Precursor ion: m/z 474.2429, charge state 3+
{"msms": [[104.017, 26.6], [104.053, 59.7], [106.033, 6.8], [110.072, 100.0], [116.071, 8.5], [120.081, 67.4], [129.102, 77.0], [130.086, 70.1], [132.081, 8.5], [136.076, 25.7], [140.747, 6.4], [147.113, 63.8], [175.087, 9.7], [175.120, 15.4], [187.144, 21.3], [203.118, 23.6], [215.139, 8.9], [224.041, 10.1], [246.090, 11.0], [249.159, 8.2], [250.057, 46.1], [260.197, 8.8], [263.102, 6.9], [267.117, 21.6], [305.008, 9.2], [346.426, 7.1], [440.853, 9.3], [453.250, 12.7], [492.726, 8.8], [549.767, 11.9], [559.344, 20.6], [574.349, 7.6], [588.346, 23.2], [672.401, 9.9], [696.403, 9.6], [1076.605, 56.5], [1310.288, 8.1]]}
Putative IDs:
  M(ox)FDTLTHGELLK - probable
Modified residues: oxidation on M1; Theoretical neutral mass: 1419.7068 Da; Intensity explained: 59%; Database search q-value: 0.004; From protein: Uncharacterized protein YnbB (ynbB, P94479); Protein positions: 1-12; Measured neutral mass: 1419.707 Da
What each peak is: imm. M (104.053), imm. H (110.072), imm. F (120.081), y1-H2O (129.102), y1-NH3 (130.086), y1 (147.113), y3(2+) (187.144), internal-TL (215.139), y2 (260.197), internal-FD (263.102), a2 (267.117), y5 (559.344), y6 (696.403)

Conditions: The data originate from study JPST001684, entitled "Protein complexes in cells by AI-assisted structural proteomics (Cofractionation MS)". Sampled organism(s): Bacillus subtilis subsp. subtilis str. 168. The sample: strain: 168. Protein cleavage by trypsin. Mass spectrometer: Q Exactive.